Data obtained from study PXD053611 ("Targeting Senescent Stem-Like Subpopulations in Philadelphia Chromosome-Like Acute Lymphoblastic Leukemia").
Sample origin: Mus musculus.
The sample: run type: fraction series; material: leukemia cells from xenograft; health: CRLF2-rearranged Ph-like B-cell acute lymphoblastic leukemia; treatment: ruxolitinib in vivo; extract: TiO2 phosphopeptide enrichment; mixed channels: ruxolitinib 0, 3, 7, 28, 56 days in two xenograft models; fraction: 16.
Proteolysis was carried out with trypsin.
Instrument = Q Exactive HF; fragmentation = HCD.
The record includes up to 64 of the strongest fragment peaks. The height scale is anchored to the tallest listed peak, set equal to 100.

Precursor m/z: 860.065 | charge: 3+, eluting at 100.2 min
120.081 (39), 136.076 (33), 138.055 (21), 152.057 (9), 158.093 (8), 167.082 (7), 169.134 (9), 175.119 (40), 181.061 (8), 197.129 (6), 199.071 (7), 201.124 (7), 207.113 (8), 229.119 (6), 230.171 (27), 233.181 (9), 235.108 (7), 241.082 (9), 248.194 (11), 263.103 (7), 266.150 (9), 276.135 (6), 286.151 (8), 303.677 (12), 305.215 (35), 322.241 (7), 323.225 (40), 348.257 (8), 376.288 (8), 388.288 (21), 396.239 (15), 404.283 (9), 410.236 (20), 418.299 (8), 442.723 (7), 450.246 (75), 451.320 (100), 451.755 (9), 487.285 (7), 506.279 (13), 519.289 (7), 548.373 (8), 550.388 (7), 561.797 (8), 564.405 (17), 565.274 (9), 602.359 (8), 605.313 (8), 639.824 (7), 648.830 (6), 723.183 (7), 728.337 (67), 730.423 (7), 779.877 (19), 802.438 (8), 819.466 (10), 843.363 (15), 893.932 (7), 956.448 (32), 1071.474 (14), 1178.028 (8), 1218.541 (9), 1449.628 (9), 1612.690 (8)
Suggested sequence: (tmtpro)-RSAAEM(ox)YGSSFDLDYDFQR (near certain, 99%)
Mods: a TMTpro tag on the N-terminus and oxidation on M6 | Formula: C106[13C]7H165N27[15N]2O38S | Calculated monoisotopic mass: 2577.1767 Da | Intensity explained: 49% | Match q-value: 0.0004 | Protein: Isoform C1 of Heterogeneous nuclear ribonucleoproteins C1/C2 (Hnrnpc, Q9Z204-2) | Residues the ladder does not order: R1-E5, G8-S10, F17-Q18
Peaks accounted for:
175.119  y1
450.246  y3
565.274  y4
728.337  y5
843.363  y6
956.448  y7
1071.474  y8
1218.541  y9
1449.628  y12
1612.690  y13
819.466  b5
410.236  b5²⁺
158.093  y1-NH3
286.151  y2-NH3
602.359  b3-NH3
802.438  b5-NH3
201.124  internal DL-CO
207.113  internal SF-CO
229.119  internal DL
235.108  internal SF
263.103  internal FD
276.135  internal FQ
120.081  imm F
136.076  imm Y
305.215  tag ion